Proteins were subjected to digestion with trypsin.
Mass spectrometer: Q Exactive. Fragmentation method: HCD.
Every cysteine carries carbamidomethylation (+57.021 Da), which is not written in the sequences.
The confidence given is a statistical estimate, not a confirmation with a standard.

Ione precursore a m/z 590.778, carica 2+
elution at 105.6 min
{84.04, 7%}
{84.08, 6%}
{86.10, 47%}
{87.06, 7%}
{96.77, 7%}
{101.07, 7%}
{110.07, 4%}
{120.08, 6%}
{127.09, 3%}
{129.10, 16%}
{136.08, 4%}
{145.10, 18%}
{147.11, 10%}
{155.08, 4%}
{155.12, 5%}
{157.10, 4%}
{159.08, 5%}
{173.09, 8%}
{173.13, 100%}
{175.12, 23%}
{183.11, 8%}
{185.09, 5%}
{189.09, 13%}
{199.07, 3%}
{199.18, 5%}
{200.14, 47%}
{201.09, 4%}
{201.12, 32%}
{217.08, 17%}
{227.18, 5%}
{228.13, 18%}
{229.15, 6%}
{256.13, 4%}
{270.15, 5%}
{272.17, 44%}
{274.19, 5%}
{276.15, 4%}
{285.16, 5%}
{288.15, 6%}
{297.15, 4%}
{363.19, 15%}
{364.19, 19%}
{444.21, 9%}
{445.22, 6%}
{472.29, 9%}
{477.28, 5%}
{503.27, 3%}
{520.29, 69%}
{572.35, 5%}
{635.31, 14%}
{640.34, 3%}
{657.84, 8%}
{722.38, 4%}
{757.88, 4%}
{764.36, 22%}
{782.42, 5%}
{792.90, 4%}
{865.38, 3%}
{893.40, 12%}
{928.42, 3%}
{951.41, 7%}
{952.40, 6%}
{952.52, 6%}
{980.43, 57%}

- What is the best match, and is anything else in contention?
  1) SLSEEDPTFR (confidence 0.99)

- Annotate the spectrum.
  175.12 -> y1 +R, 520.29 -> y4 +PTF, 635.31 -> y5 +D, 764.36 -> y6 +E, 893.40 -> y7 +E, 980.43 -> y8 +S, 201.12 -> b2 +SL, 288.15 -> b3 +S, 183.11 -> b2-H2O, 270.15 -> b3-H2O, 173.13 -> a2, 189.09 -> SE-CO internal, 199.07 -> SE-H2O internal, 217.08 -> SE internal, 84.04 -> imm. E-H2O, 86.10 -> imm. L/I, 120.08 -> imm. F

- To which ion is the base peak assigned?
  Identity of m/z 173.13: a2 - the first 2 residues (SL), charge 1+, minus CO.

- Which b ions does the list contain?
  b2 and b3.